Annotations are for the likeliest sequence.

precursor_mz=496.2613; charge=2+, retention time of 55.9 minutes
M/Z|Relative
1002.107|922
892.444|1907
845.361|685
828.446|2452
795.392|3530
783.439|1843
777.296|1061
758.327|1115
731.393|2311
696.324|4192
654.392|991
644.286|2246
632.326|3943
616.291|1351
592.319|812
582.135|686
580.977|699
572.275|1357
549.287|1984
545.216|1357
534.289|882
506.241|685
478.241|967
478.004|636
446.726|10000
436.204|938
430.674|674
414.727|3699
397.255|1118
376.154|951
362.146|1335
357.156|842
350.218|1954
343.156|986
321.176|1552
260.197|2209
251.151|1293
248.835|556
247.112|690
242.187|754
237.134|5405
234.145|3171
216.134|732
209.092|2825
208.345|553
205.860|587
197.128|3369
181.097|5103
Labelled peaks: y2 234.145 | y3 321.176 | y4 436.204 | y5 549.287 | y6 696.324 | y7 795.392 | y8 892.444 | y8++ 446.726 | b2 197.128 | y2-H2O 216.134 | y6-CH4SO 632.326 | y7-CH4SO 731.393 | y8-CH4SO 828.446 | y8-CH4SO++ 414.727 | int M[Oxidation]ID 376.154 | int PVM[Oxidation]ID 572.275
Sequence: VPVM[Oxidation]IDSSK (firm)
Calculated mass: 990.5056 Da
Explained intensity: 51%
Bond coverage: 7 of 8
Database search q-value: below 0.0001
Protein match: Methionine synthase (metH, Q8KBD1)
Protein positions: 427-435
Protein's organism: Chlorobaculum tepidum
Measured neutral mass: 990.508 Da
Order not fixed by the main ion series: S8-K9

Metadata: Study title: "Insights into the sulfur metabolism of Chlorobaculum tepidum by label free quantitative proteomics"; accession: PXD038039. The biological source of the sample is Chlorobaculum tepidum TLS. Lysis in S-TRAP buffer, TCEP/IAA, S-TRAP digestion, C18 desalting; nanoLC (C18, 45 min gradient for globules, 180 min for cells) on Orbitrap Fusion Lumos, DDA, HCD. The sample: material: whole cell lysate; time: 40 hours post incubation. The protease used was trypsin. Fragmentation was carried out by HCD.